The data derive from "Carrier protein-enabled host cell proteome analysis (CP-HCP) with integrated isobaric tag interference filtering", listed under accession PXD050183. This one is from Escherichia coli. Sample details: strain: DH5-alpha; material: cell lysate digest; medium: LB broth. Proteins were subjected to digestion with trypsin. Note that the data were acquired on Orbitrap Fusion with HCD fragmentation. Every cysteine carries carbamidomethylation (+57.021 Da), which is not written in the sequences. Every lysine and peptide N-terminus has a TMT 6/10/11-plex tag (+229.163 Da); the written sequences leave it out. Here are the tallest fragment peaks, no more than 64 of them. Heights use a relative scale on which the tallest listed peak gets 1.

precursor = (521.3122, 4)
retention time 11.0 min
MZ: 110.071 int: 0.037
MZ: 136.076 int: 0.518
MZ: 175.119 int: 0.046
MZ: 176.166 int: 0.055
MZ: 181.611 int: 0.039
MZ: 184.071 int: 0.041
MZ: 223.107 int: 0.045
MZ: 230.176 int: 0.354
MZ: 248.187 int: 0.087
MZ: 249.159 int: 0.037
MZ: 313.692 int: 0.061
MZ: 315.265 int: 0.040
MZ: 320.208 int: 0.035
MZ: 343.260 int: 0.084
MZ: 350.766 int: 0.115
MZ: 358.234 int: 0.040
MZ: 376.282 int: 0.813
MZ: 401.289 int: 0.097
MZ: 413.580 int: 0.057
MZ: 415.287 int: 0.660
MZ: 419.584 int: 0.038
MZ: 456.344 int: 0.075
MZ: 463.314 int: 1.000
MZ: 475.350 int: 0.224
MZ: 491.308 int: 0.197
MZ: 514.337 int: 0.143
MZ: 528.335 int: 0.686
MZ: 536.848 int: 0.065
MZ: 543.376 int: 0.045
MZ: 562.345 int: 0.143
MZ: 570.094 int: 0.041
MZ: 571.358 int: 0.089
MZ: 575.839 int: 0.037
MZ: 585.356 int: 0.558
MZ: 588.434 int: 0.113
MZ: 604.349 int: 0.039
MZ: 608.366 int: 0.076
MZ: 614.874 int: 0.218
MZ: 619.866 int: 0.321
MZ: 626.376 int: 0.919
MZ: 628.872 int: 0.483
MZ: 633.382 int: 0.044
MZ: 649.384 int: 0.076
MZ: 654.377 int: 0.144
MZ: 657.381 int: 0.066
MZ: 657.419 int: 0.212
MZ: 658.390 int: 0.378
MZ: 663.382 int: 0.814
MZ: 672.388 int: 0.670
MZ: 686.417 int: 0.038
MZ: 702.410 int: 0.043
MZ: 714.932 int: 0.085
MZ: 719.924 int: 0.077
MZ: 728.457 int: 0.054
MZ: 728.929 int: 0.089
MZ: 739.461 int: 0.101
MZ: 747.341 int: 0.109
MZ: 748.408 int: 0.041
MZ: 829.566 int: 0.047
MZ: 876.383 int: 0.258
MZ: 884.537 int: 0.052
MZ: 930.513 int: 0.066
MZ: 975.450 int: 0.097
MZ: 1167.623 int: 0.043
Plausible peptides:
- LKEPENSSIYSK	near certain, 99%
Modified residues: only the fixed ones
Formula: C85[13C]12H159N18[15N]3O28
Calculated mass: 2081.1977 Da
Mass error: +10.5 ppm
Bond coverage: 10 of 11
Protein match: Serine/threonine kinase YeaG (yeaG, P0ACY5)
Location: 373-384
Stretches of unproven order: P4-E5
What each peak is: 136.076: Y immonium | 313.692: y3²⁺ | 315.265: a1 | 343.260: b1 | 350.766: b2²⁺ | 376.282: y1 | 415.287: b3²⁺ | 463.314: y2 | 528.335: b5²⁺ | 585.356: b6²⁺ | 608.366: y3-H2O | 619.866: b7-H2O²⁺ | 626.376: y3 | 628.872: b7²⁺ | 663.382: b8-H2O²⁺ | 672.388: b8²⁺ | 719.924: b9-H2O²⁺ | 728.929: b9²⁺ | 739.461: y4 | 829.566: b3